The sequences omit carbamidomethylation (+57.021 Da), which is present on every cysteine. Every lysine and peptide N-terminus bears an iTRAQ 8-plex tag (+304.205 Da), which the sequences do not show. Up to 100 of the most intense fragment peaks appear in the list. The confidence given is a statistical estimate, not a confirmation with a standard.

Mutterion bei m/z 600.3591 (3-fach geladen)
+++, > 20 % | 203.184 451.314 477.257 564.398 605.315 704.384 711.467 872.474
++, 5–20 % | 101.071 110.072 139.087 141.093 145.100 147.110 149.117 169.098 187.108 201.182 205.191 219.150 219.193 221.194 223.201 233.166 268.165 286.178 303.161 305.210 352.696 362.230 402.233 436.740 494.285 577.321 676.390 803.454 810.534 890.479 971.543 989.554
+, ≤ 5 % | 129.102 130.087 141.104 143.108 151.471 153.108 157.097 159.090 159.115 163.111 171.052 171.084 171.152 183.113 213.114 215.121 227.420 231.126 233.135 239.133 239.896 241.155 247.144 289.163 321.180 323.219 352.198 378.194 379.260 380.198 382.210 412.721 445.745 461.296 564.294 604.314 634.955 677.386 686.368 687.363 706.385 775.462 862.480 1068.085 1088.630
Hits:
  GDQVVSVVFIK | 90%
Elemental formula: C69[13C]14H139N19[15N]2O22
Explained intensity: 57%
Cleavages seen: 10 of 10
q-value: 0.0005
Neutral mass: 1798.055 Da
Order not shown by the fragments: none
Peak assignments:
101.071 → imm(Q)
169.098 → internal VS-H2O
187.108 → internal VS
247.144 → internal VF
305.210 → tag ion
362.230 → b1+
451.314 → y1+
477.257 → b2+
564.398 → y2+
577.321 → a3+
605.315 → b3+
676.390 → a4+
686.368 → b4-H2O+
687.363 → b4-NH3+
704.384 → b4+
711.467 → y3+
803.454 → b5+
810.534 → y4+
872.474 → b6-H2O+
890.479 → b6+
971.543 → b7-H2O+
989.554 → b7+
1088.630 → b8+

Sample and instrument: Sample origin: Capra hircus. Enzyme: trypsin. Source instrument: Q Exactive HF.